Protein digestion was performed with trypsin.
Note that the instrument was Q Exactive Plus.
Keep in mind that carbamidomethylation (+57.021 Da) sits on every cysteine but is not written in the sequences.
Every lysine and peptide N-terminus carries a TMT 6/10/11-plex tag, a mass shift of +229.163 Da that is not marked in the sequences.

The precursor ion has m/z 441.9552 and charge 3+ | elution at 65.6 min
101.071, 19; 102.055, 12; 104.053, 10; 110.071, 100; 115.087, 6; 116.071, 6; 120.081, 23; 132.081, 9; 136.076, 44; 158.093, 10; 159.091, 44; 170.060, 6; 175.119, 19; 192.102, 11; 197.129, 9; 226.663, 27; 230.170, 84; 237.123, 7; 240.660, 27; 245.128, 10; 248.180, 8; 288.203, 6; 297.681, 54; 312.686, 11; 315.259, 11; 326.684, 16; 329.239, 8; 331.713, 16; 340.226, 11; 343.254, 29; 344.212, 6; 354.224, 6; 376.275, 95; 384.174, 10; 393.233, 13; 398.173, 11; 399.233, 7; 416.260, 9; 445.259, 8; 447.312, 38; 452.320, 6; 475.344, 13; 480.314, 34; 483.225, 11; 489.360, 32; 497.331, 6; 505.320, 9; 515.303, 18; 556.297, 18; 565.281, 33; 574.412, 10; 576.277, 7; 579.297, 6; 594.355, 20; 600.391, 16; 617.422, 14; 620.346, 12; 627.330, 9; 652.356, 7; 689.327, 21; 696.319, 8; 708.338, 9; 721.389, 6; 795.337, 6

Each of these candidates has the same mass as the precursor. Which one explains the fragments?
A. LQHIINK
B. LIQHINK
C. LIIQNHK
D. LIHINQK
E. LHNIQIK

E, namely LHNIQIK.

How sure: confident, 99%
Labelled peaks:
101.071: immonium Q
110.071: immonium H
230.170: tag ion
240.660: b2 2+
297.681: b3 2+
315.259: a1
343.254: b1
354.224: b4 2+
376.275: y1
452.320: a2
480.314: b2
489.360: y2
594.355: b3
600.391: y3-NH3
617.422: y3